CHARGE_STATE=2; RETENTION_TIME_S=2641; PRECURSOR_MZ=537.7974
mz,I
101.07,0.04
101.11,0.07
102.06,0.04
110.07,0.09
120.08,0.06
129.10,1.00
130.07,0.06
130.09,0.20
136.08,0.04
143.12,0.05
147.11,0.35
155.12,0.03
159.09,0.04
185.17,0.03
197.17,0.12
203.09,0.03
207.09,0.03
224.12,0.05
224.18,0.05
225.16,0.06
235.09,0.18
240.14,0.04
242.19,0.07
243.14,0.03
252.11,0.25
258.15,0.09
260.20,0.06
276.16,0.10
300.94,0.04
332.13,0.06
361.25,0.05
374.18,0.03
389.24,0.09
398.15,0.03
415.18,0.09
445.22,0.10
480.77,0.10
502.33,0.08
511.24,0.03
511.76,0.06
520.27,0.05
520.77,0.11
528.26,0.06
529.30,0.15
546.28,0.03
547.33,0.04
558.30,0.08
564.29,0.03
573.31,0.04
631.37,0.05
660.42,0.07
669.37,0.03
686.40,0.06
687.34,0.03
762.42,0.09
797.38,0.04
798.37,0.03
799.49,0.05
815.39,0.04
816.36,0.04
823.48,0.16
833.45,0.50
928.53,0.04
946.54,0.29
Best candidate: NHYLWTIK [0.99]
PTMs: none | Molecular formula: C52H75N13O12 | Bonds covered: 7 of 7 | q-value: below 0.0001 | Neutral mass: 1073.580 Da
Interpreted peaks: 101.11 K immonium, 110.07 H immonium, 129.10 y1-H2O, 130.09 y1-NH3, 136.08 Y immonium, 147.11 y1, 159.09 W immonium, 224.12 a2, 235.09 b2-NH3, 252.11 b2, 260.20 y2, 361.25 y3, 398.15 b3-NH3, 415.18 b3, 480.77 y7 2+, 511.24 b4-NH3, 528.26 b4, 547.33 y4, 564.29 int(YLWT), 660.42 y5, 797.38 b6-H2O, 798.37 b6-NH3, 815.39 b6, 823.48 y6
Probably mixed in: KLAMELLEK, 2+, precursor 537.82. Ions: 242.19 b2, 276.16 y2, 389.24 y3, 502.33 y4, 631.37 y5, 686.40 b6, 762.42 y6, 799.49 b7, 833.45 y7, 928.53 b8, 946.54 y8

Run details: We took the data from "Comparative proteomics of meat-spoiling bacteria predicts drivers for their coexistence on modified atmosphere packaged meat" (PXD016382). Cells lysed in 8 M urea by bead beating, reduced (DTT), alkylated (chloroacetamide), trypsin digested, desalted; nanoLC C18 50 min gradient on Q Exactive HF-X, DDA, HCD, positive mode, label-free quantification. The sample: material: bacterial cells; medium: meat simulation medium; time: exponential growth phase. Enzymatic digestion was performed using trypsin. Acquisition details: instrument Q Exactive HF-X, fragmentation HCD.